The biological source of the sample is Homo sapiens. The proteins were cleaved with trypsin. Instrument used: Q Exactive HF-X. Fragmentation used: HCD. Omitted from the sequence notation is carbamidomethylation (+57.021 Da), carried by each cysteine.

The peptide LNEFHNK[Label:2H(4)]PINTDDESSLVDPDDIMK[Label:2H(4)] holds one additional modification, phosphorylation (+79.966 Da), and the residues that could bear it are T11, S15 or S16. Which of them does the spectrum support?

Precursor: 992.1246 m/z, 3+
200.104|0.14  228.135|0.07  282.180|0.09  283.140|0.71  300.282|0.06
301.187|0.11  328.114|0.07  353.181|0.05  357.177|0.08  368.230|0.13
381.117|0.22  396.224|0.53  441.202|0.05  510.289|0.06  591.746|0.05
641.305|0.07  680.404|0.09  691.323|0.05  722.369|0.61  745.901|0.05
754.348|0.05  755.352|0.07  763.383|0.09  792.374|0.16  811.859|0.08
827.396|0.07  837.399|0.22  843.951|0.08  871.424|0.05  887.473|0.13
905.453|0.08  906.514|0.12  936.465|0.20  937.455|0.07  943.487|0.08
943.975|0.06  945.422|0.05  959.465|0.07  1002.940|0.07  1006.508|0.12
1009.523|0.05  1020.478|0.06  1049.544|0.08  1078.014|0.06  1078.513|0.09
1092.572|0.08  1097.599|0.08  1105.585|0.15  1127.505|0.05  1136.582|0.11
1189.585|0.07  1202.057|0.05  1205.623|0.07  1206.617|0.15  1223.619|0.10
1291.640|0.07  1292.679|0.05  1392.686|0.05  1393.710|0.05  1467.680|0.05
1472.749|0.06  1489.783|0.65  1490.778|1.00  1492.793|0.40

The modification resides on T11; written in full, LNEFHNK[Label:2H(4)]PINT[Phospho]DDESSLVDPDDIMK[Label:2H(4)]. A modification at T11 accounts for b13++ at 811.859, y11 at 1223.619 and b11 at 1392.686, whereas one at S15 does not. Looking at b13++ at 811.859, y10 at 1136.582 and y11 at 1223.619, the match is with T11, not with S16.

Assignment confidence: high
Marked peaks: {"282.18": "y2 +MK[Label:2H(4)]", "510.29": "y4 +DI", "722.37": "y6 +PD", "837.40": "y7 +D", "936.47": "y8 +V", "1049.54": "y9 +L", "1136.58": "y10 +S", "1223.62": "y11 +S", "1467.68": "y13 +DE", "228.14": "b2 +LN", "357.18": "b3 +E", "641.31": "b5 +FH", "755.35": "b6 +N", "887.47": "b7 +K[Label:2H(4)]", "1097.60": "b9 +PI", "1392.69": "b11 +NT[Phospho]", "754.35": "b12++ +D", "811.86": "b13++ +D", "353.18": "y6-NH3++", "1205.62": "y11-H2O", "827.40": "b14-H3PO4++", "1078.01": "b19-H3PO4++", "959.47": "precursor-H3PO4+++", "328.11": "DPD internal", "441.20": "PDDI internal", "1078.51": "b19-H3PO4++ isotope"}